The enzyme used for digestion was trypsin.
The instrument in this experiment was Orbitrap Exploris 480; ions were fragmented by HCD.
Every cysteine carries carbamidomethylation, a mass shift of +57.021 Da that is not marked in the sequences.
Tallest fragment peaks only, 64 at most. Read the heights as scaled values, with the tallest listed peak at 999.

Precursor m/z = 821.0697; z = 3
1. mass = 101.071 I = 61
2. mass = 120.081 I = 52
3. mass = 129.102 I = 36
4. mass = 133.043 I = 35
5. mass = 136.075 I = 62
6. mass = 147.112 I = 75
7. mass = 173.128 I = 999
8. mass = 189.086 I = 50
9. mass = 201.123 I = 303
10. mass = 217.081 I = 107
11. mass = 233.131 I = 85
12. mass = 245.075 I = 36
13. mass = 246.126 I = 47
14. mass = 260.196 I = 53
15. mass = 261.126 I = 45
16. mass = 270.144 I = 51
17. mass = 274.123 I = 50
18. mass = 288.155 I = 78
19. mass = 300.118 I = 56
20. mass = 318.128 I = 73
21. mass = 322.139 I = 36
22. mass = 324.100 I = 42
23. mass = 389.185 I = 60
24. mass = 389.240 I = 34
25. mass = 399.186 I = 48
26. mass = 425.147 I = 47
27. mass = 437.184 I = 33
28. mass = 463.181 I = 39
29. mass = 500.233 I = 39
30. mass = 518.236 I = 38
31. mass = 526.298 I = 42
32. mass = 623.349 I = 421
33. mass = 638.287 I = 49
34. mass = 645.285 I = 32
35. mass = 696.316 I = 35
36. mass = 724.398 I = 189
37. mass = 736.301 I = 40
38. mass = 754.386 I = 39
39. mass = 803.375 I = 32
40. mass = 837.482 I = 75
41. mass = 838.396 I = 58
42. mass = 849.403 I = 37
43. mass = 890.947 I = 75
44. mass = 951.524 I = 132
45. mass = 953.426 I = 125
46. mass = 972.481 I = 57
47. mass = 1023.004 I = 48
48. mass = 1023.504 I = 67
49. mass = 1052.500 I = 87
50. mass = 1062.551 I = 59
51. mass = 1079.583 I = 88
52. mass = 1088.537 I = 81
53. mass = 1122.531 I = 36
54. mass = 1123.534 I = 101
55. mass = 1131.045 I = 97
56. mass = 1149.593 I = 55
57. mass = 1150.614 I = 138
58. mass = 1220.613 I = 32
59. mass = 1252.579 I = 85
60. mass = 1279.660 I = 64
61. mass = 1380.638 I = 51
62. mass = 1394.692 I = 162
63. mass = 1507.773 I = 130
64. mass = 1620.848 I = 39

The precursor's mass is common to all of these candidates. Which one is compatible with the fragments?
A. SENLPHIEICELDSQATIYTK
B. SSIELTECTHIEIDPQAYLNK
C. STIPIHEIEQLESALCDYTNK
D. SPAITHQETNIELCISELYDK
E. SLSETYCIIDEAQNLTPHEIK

E, which is SLSETYCIIDEAQNLTPHEIK. Ion types: b and y; matched: 2 for A, 3 for B, 2 for C, 1 for D and 21 for E.

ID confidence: 0.99
Peak assignments:
mz,ion
101.071,imm Q
129.102,y1-H2O
133.043,imm C(cam)
136.075,imm Y
147.112,y1
173.128,a2
189.086,internal SE-CO
201.123,b2
217.081,internal SE
245.075,internal DE
246.126,internal CI-CO
260.196,y2
270.144,b3-H2O
274.123,internal CI
288.155,b3
300.118,internal SET-H2O
318.128,internal SET
324.100,internal YC
389.240,y3
399.186,b4-H2O
425.147,internal TYC
437.184,internal YCI
500.233,b5-H2O
526.298,y4
623.349,y5
724.398,y6
754.386,y13^2
837.482,y7
890.947,y15^2
951.524,y8
972.481,y16^2
1023.004,y17^2
1023.504,y17^2 isotope
1062.551,y9-NH3
1079.583,y9
1122.531,y19-NH3^2
1131.045,y19^2
1150.614,y10
1279.660,y11
1394.692,y12
1507.773,y13
1620.848,y14